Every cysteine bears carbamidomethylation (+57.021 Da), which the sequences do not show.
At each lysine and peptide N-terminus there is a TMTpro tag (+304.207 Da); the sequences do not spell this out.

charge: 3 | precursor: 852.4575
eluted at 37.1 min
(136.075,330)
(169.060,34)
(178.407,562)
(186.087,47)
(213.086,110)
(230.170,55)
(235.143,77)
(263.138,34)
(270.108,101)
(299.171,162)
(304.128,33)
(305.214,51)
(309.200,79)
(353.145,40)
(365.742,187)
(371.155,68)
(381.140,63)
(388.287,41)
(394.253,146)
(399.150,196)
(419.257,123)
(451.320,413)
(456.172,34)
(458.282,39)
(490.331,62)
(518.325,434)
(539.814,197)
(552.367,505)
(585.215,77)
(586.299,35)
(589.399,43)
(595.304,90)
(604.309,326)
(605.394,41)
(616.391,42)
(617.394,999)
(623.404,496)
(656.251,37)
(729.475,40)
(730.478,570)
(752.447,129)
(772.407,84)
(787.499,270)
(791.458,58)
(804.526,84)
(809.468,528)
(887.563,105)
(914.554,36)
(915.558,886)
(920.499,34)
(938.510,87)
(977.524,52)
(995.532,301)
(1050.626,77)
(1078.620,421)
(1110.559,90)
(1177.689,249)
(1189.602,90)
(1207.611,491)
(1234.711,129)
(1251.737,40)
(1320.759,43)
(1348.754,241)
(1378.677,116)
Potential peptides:
1) NVVLGQYVGNPDGEGEATK (99%)
Mods: only the fixed ones | Formula: C99[13C]14H181N25[15N]4O37 | Mass error: -0.7 ppm | Bonds covered: 18 of 18 | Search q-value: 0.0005 | From protein: Glucose-6-phosphate 1-dehydrogenase (G6PD, P11413) | Residues: 302-320 | Species: Homo sapiens | Neutral mass: 2554.351 Da | Peptide ends: one end was not made by the enzyme | Residues the ladder does not order: none
Peak annotations: y1 451.32, y2 552.37, y3 623.40, y4 752.45, y5 809.47, y6 938.51, y7 995.53, y8 1110.56, y9 1207.61, y9++ 604.31, y11 1378.68, b1 419.26, b2 518.33, b3 617.39, b4 730.48, b5 787.50, b6 915.56, b7 1078.62, b8 1177.69, b9 1234.71, b10 1348.75, y3-H2O 605.39, y5-H2O 791.46, y6-H2O 920.50, y7-H2O 977.52, y9-H2O 1189.60, y9-H2O++ 595.30, a2 490.33, a3 589.40, a6 887.56, a7 1050.63, a10 1320.76, internal GQ 186.09, internal PD 213.09, internal YV-CO 235.14, internal YV 263.14, internal PDG 270.11, internal LGQ 299.17, internal PDGE 399.15, internal PDGEG 456.17, internal PDGEGE 585.22, imm Y 136.08, whole tag 305.21

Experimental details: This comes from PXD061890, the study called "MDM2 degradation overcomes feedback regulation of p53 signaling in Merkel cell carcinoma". Organism(s): Homo sapiens. Digestion enzyme: trypsin. Spectra were acquired by HCD fragmentation; the instrument was Orbitrap Fusion Lumos.